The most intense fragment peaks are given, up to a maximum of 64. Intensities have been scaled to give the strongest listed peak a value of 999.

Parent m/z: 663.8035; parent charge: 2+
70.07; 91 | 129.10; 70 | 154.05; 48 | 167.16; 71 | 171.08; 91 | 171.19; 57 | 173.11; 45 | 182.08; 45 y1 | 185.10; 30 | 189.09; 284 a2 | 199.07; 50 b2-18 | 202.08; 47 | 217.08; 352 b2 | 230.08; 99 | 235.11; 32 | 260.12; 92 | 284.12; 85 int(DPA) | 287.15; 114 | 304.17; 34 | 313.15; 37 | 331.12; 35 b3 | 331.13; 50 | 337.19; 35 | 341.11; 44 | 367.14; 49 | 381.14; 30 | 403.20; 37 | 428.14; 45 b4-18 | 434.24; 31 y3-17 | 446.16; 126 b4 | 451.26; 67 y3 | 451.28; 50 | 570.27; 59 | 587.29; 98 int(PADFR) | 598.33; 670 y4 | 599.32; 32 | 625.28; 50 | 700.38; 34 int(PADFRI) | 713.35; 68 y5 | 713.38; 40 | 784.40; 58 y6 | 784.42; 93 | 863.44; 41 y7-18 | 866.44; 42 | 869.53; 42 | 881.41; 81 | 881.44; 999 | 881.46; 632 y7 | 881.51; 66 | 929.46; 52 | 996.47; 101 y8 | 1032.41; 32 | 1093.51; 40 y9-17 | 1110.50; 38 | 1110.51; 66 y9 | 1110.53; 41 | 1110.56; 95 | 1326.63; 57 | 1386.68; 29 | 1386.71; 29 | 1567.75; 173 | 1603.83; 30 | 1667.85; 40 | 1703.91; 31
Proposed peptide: SENDPADFRIY
Estimated probability: 99%
Modifications: none | Formula: C58H83N15O21 | Mass error: +2.8 ppm | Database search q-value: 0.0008 | From protein: Interleukin-4 receptor subunit alpha (IL4R, P24394) | Protein's organism: Homo sapiens | Precursor neutral mass: 1325.592 Da | Stretches of unproven order: S1-E2, R9-I10

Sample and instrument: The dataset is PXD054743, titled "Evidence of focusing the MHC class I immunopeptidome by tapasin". Sample from Homo sapiens. Sample details: strain: LCL 721.220; material: B-lymphoblast cell line; genotype: HLA-B*44:02 with tapasin; extract: MHC class I immunoaffinity purified peptides, acid eluted; fraction: 8. Digestion enzyme: none used. For these measurements the instrument was TripleTOF 5600.